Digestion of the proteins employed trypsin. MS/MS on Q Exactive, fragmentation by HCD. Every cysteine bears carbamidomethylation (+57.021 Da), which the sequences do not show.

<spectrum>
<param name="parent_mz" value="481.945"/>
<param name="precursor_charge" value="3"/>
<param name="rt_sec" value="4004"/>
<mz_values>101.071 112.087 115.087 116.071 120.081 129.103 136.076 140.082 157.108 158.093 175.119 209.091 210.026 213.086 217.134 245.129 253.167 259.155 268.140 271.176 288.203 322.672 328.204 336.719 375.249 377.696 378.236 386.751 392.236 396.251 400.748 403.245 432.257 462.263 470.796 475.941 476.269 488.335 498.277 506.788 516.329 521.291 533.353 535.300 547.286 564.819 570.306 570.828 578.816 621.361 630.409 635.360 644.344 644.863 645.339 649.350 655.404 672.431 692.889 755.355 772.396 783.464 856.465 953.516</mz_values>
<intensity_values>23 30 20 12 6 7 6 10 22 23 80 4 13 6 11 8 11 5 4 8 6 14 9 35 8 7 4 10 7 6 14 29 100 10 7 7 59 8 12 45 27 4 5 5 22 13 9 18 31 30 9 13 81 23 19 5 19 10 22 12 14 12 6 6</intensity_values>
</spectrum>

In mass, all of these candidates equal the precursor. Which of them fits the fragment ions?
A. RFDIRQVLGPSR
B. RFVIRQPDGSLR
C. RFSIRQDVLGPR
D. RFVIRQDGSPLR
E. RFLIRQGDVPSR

Candidate B. Ion types: b and y; matched: 3 for A, 17 for B, 4 for C, 14 for D and 3 for E.

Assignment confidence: almost certain, 99%
What each peak is:
imm(Q): 101.071
imm(R-NH3): 112.087
imm(F): 120.081
y1-H2O: 157.108
y1-NH3: 158.093
y1: 175.119
internal PD: 213.086
y2-NH3: 271.176
y2: 288.203
y6²⁺: 322.672
b5-NH3²⁺: 328.204
b5²⁺: 336.719
a3: 375.249
y7-H2O²⁺: 377.696
b6-NH3²⁺: 392.236
b6²⁺: 400.748
b3: 403.245
y4: 432.257
p-H2O³⁺: 475.941
p-NH3³⁺: 476.269
a4: 488.335
b8-NH3²⁺: 498.277
b8²⁺: 506.788
b4: 516.329
y9²⁺: 521.291
b9²⁺: 535.300
y5: 547.286
b10-NH3²⁺: 570.306
y10²⁺: 570.828
b10²⁺: 578.816
b11²⁺: 635.360
b5-NH3: 655.404
b5: 672.431
y7: 772.396
b6-NH3: 783.464